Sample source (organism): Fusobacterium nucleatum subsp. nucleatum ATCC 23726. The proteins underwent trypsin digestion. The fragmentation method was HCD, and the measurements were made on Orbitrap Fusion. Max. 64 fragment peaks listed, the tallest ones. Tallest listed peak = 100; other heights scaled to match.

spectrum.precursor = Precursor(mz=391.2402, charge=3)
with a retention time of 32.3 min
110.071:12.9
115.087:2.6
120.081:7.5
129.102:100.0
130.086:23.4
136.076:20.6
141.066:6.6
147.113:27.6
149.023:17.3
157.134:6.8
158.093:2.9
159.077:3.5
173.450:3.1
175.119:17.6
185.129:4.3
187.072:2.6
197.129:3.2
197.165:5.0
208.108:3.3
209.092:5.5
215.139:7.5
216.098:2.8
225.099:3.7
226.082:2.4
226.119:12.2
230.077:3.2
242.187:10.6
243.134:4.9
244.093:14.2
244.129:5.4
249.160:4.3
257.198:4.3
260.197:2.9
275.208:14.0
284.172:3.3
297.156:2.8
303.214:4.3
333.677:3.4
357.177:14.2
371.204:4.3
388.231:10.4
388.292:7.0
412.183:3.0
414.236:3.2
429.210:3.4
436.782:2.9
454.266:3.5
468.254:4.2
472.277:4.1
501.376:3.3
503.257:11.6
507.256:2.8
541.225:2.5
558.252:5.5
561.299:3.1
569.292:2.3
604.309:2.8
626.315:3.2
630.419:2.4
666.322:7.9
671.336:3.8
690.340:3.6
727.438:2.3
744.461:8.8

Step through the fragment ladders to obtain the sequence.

The precursor m/z of 391.2402 at charge 3+ translates to a neutral mass of 1170.699 Da.

From a start of water plus a proton (19.018), the y ions read from the C-terminal end:
y1 147.113: +128.095 = K
y2 275.208: +128.095 = K
y3 388.292: +113.084 = L/I
y4 501.376: +113.084 = L/I
y5 630.419: +129.043 = E
y6 744.461: +114.042 = N
Remainder from the last y ion to MH+: 427.25 = an unresolved gap

b series, read from the N-terminus, starting from a proton (1.007):
b2 185.129: +184.122 = perhaps A + L/I (order unknown)
b? 671.336: +486.207 = an unresolved gap

Given the precursor mass, the b ion at 185.129 and the y ion at 744.461 break bonds that are 243.12 apart: perhaps D + K, or R + S (order unknown)

Combined: (184.122 Da)(243.12 Da)NELLKK. These steps give only the mass of each gap. I and L are not distinguished.

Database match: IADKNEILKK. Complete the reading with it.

IA accounts for the 184.122 gap (calc. 184.121).
DK accounts for the 243.12 gap (calc. 243.122).
Total: 1170.697 Da calculated, 1170.699 Da from the precursor.

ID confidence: 0.99
Ion assignments:
  147.113 y1
  275.208 y2
  388.292 y3
  501.376 y4
  630.419 y5
  744.461 y6
  436.782 y7^2
  185.129 b2
  671.336 b6
  129.102 y1-H2O
  130.086 y1-NH3
  257.198 y2-H2O
  727.438 y6-NH3
  157.134 a2
  357.177 NEI internal
  429.210 ADKN internal